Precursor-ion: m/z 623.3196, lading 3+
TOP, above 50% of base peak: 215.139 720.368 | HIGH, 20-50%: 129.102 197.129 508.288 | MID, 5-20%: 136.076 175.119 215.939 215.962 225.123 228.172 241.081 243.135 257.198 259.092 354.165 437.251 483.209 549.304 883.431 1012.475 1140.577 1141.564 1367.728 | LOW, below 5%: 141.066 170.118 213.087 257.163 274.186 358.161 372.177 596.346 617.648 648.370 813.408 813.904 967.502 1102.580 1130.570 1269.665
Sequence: ELEEVKKEYPDAYVR, 0.99
Elemental formula: C84H130N20O28
Calculated monoisotopic mass: 1866.9363 Da
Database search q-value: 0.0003
Residues the ladder does not order: E1-L2, V5-K6, P10-D11
Marked peaks:
136.076  immonium Y
175.119  y1
213.087  int. PD
215.139  a2
225.123  b2-H2O
228.172  int. VK
241.081  int. EE-H2O
243.135  b2
257.163  y2-NH3
257.198  int. KK
259.092  int. EE
274.186  y2
354.165  b3-H2O
358.161  int. EEV
372.177  b3
437.251  y3
483.209  b4-H2O
508.288  y4
549.304  int. KKEY
617.648  prec-NH3+++
720.368  y6
813.408  y13++
813.904  y13++ isotope
883.431  y7
967.502  b8-H2O
1012.475  y8
1130.570  b9-H2O
1140.577  y9
1367.728  y11

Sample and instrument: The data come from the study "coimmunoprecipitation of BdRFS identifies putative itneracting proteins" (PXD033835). Sample species: Brachypodium distachyon. Conditions of this sample: material: leaf; health: healthy; extract: co-immunoprecipitation eluate, in-gel trypsin digest. The proteins were cleaved with trypsin. Spectra from Q Exactive HF. The software merged each recognised isotope cluster into one peak at charge 1.